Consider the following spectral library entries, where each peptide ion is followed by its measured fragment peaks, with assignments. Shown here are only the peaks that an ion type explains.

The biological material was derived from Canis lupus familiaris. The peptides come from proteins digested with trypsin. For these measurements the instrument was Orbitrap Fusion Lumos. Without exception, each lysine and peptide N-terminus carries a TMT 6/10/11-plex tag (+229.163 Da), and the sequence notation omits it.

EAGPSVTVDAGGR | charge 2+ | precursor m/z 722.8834
112.087 <0.02> R-NH3 immonium
157.109 <0.02> y(1)-H2O
158.092 <0.06> y(1)-NH3
175.119 <0.12> y(1)
215.114 <0.04> y(2)-NH3
230.170 <0.30> intact tag
272.136 <0.06> y(3)-NH3
289.162 <0.05> y(3)
316.151 <0.05> int TVD
331.218 <0.22> a(1)
343.173 <0.05> y(4)-NH3
359.213 <0.37> b(1)
360.199 <1.00> y(4)
402.255 <0.10> a(2)
430.251 <0.18> b(2)
458.200 <0.05> y(5)-NH3
475.227 <0.05> y(5)
487.272 <0.19> b(3)
643.361 <0.04> a(5)
653.346 <0.07> b(5)-H2O
671.357 <0.17> b(5)
675.344 <0.07> y(7)
713.880 <0.08> p-H2O^2+
742.432 <0.11> a(6)
752.417 <0.03> b(6)-H2O
770.426 <0.20> b(6)
774.409 <0.05> y(8)
853.465 <0.06> b(7)-H2O
871.475 <0.13> b(7)
952.528 <0.03> b(8)-H2O
958.498 <0.11> y(10)
970.541 <0.06> b(8)
998.494 <0.03> y(11)-NH3
1015.519 <0.19> y(11)
1085.570 <0.34> b(9)
Conf.: high

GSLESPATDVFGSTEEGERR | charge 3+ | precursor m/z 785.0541
120.081 <0.14> F immonium
166.113 <0.19> y(2)^2+
169.097 <0.07> int PA
175.118 <0.42> y(1)
185.092 <0.06> int SP
189.086 <0.06> int ST
230.169 <0.33> intact tag
252.133 <0.13> int PAT-H2O
259.145 <0.19> y(4)^2+
270.144 <0.09> int PAT
287.189 <0.07> b(1)
314.193 <0.08> y(2)-NH3
323.666 <0.15> y(5)^2+
331.220 <0.10> y(2)
346.228 <0.06> a(2)
374.222 <0.19> b(2)
385.170 <0.20> int ESPA
487.305 <0.23> b(3)
500.255 <0.09> y(4)-NH3
510.738 <0.09> y(9)^2+
517.282 <0.13> y(4)
588.354 <0.09> a(4)
616.348 <0.70> b(4)
646.323 <0.06> y(5)
675.383 <0.19> a(5)
685.369 <0.39> b(5)-H2O
703.379 <1.00> b(5)
843.477 <0.09> a(7)
871.466 <0.14> b(7)
1003.438 <0.24> y(9)-NH3
1020.464 <0.18> y(9)
1069.536 <0.08> b(9)-H2O
1087.540 <0.77> b(9)
1150.505 <0.28> y(10)-NH3
1167.534 <0.27> y(10)
1186.610 <0.11> b(10)
1249.579 <0.06> y(11)-NH3
1266.602 <0.54> y(11)
1364.612 <0.08> y(12)-NH3
1650.770 <0.07> y(15)
Conf.: high

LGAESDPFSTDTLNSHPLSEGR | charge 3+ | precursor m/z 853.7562
110.071 <0.08> H immonium
175.119 <0.12> y(1)
230.170 <0.35> intact tag
232.141 <0.13> y(2)
343.254 <0.09> b(1)
448.214 <0.12> y(4)
471.314 <0.14> b(3)
600.356 <0.22> b(4)
658.352 <0.66> y(6)
687.385 <0.14> b(5)
802.416 <1.00> b(6)
996.492 <0.16> y(9)
1210.614 <0.12> y(11)
1325.659 <0.11> y(12)
Conf.: high